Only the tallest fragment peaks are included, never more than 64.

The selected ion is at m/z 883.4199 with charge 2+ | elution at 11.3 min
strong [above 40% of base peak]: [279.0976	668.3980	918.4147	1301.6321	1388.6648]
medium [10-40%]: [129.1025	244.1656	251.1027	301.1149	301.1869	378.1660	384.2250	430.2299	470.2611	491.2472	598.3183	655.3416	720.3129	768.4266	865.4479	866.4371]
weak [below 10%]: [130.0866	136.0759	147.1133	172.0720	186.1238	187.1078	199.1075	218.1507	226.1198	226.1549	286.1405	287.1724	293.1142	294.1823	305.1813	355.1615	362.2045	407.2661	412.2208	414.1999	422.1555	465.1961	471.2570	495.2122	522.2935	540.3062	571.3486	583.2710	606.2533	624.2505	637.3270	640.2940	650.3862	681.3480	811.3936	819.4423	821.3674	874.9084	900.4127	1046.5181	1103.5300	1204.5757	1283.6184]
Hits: {"DYVSPTGKPTGGDEGSAK": "secure, 99%"}
Formula: C74H116N20O30
Monoisotopic mass: 1764.8166 Da
Bonds covered: 14 of 17
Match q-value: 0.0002
Matched peaks:
147.1133 → y1 +K
218.1507 → y2 +A
305.1813 → y3 +S
362.2045 → y4 +G
491.2472 → y5 +E
821.3674 → y9
918.4147 → y10 +P
1204.5757 → y13 +TGK
1301.6321 → y14 +P
1388.6648 → y15 +S
279.0976 → b2 +DY
378.1660 → b3 +V
465.1961 → b4 +S
720.3129 → b7 +PTG
1046.5181 → b10 +KPT
1103.5300 → b11 +G
129.1025 → y1-H2O
130.0866 → y1-NH3
287.1724 → y3-H2O
900.4127 → y10-H2O
1283.6184 → y14-H2O
251.1027 → a2
874.9084 → prec-NH3²⁺
186.1238 → internal-GK
187.1078 → internal-VS
199.1075 → internal-PT
226.1549 → internal-KP
286.1405 → internal-SPT
384.2250 → internal-PTGK
136.0759 → imm Y

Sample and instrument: Organism(s): Apis mellifera. The study asks why honey bees selected for royal jelly production raise far more queens, focusing on sensory differences in nurse bees. Antennal proteomes of nurse bees from unselected Italian bees and royal jelly bees (3 colonies each) were compared by label-free quantification. Digestion enzyme: trypsin. The spectra were recorded on Q Exactive.